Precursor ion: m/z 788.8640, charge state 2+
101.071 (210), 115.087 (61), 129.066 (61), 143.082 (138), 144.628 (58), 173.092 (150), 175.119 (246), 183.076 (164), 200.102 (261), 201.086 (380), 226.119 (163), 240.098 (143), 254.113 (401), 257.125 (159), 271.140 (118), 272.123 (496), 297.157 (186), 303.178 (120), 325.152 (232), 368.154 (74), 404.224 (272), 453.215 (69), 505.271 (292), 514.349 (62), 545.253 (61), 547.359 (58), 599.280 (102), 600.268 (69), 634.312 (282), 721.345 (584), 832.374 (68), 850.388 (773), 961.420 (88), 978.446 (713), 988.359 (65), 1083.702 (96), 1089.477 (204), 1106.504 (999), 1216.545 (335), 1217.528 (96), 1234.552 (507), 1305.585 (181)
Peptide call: EAAAQQQESETTQR - 99%
Molecular formula: C61H101N21O28 | Precursor mass error: +0.6 ppm | Intensity explained: 86% | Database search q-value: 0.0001 | Protein: Rhodopsin (rho, P35359)
Fragment ions:
1106.504 → y9
850.388 → y7
978.446 → y8
721.345 → y6
1234.552 → y10
272.123 → b3
254.113 → b3-H2O
201.086 → b2
1216.545 → y10-H2O
505.271 → y4
634.312 → y5
404.224 → y3
200.102 → internal AQ
175.119 → y1
325.152 → b4-H2O
101.071 → imm. Q
1089.477 → y9-NH3
183.076 → b2-H2O
257.125 → internal QQ
173.092 → a2
143.082 → internal AA
303.178 → y2
271.140 → internal AAQ
599.280 → b6
1217.528 → y10-NH3
961.420 → y8-NH3
832.374 → y7-H2O
115.087 → internal AA-CO

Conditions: The sample under study is from Danio rerio. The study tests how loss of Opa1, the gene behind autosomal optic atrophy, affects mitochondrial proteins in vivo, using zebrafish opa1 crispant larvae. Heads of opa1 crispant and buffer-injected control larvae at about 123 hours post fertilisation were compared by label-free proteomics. Conditions of this sample: material: larval heads. The proteins had been digested by trypsin. Analysis was carried out on Q Exactive. Charge deconvolution was applied to those fragments whose charge was readable.